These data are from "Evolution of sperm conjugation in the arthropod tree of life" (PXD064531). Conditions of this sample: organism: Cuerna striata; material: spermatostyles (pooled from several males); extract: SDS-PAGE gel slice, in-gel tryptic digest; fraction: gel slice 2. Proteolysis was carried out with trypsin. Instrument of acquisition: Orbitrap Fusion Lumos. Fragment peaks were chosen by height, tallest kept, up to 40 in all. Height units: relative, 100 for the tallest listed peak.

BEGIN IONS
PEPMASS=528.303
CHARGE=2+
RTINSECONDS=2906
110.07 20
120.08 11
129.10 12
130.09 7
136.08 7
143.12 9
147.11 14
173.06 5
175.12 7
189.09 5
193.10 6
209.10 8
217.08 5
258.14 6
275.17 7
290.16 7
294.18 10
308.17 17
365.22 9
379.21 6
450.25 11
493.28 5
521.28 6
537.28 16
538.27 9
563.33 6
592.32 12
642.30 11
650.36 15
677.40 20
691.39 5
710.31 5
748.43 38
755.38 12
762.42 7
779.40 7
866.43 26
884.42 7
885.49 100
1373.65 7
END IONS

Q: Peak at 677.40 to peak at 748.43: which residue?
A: The spacing comes out at 71.03. That corresponds to alanine (A), residue mass 71.04.

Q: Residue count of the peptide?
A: A total of 10 residues.

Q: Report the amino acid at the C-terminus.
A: Residue: lysine (K).

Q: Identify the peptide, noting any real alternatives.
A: {"AVHAAIQAFK": "99%"}

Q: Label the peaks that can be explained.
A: imm(H) at 110.07, imm(F) at 120.08, y1-H2O at 129.10, y1-NH3 at 130.09, a2 at 143.12, y1 at 147.11, internal HA at 209.10, b3-H2O at 290.16, y2 at 294.18, b3 at 308.17, y3 at 365.22, b4 at 379.21, b5 at 450.25, y4 at 493.28, b6 at 563.33, y6 at 677.40, b7 at 691.39, y7 at 748.43, b8 at 762.42, y8 at 885.49

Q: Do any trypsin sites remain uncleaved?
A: Missed cleavages: none.

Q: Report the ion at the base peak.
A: Peak m/z 885.49 -> y8: the last 8 residues (HAAIQAFK), charge 1+.

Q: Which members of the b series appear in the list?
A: b3, b4, b5, b6, b7 and b8.